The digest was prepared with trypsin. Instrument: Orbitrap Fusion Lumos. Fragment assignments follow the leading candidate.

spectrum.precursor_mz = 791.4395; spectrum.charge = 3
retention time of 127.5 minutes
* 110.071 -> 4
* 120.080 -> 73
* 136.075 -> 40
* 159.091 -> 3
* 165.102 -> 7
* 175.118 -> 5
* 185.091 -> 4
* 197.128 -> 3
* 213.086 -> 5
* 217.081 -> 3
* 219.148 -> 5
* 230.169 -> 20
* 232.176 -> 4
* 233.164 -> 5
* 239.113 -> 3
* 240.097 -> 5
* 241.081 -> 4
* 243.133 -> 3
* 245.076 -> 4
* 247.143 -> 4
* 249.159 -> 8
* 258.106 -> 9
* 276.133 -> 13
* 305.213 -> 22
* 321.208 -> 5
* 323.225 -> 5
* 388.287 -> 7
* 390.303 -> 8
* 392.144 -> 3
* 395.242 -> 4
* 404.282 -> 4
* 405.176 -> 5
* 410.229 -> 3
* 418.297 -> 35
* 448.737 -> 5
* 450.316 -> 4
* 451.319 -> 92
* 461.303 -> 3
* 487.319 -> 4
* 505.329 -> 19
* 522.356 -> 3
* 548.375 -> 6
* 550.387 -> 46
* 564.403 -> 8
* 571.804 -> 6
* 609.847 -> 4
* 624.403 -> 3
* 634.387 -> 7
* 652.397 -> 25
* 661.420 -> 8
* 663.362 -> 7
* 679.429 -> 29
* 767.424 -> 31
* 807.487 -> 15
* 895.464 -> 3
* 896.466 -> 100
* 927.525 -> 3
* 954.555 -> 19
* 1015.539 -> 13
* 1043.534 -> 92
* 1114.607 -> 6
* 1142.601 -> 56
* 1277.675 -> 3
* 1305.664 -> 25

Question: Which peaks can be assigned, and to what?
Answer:
mz,ion
451.319,y1 +K[TMTpro]
550.387,y2 +V
679.429,y3 +E
807.487,y4 +Q
954.555,y5 +F
418.297,b1 +[TMTpro]-I
505.329,b2 +S
652.397,b3 +F
767.424,b4 +N[Deamidated]
896.466,b5 +E
1043.534,b6 +F
1142.601,b7 +V
1305.664,b8 +Y
661.420,y3-H2O
395.242,y4-H2O^2
487.319,b2-H2O
634.387,b3-H2O
390.303,a1
624.403,a3
1015.539,a6
1114.607,a7
1277.675,a8
217.081,int N[Deamidated]E-CO
219.148,int FV-CO
240.097,int QE-H2O
245.076,int N[Deamidated]E
247.143,int FV
258.106,int QE
276.133,int FQ
392.144,int FN[Deamidated]E
405.176,int FQE
120.080,imm F
136.075,imm Y
305.213,cleaved tag

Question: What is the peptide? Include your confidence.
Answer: [TMTpro]-ISFN[Deamidated]EFVYIFQEVK[TMTpro]
Match confidence: 0.99
Competing matches: -